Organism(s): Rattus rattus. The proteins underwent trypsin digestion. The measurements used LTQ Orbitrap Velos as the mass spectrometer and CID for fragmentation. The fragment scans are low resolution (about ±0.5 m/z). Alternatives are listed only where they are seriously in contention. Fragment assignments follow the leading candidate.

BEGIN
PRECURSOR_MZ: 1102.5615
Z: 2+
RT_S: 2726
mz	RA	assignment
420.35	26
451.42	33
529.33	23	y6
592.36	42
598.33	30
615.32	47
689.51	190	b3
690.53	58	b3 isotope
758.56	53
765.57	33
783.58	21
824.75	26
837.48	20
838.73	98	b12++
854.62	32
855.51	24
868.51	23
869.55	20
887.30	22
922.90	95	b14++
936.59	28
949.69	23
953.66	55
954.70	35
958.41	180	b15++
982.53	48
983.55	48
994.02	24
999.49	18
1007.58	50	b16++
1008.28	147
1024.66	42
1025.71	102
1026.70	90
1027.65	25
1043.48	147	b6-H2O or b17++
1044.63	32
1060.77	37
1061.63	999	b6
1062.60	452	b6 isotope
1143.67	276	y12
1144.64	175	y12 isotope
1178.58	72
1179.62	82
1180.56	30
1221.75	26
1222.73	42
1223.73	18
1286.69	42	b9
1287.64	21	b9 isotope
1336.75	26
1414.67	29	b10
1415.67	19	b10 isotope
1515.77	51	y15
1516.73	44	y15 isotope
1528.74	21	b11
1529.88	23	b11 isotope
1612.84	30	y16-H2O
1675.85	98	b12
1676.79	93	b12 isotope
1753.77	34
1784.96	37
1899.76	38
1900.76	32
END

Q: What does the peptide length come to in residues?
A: The peptide is 18 residues long.

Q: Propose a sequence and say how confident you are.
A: [+304.2054]-RLDC[+57.0215]PDPGAQNFPAAVAT
Confidence: 90%
Runners-up: nothing close

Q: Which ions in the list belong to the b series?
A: b3, b6, b9, b10, b11, b12, b14, b15 and b16.

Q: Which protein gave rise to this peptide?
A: RAB6-interacting golgin (Gorab, B1H222, Rattus norvegicus), residues 351 to 368.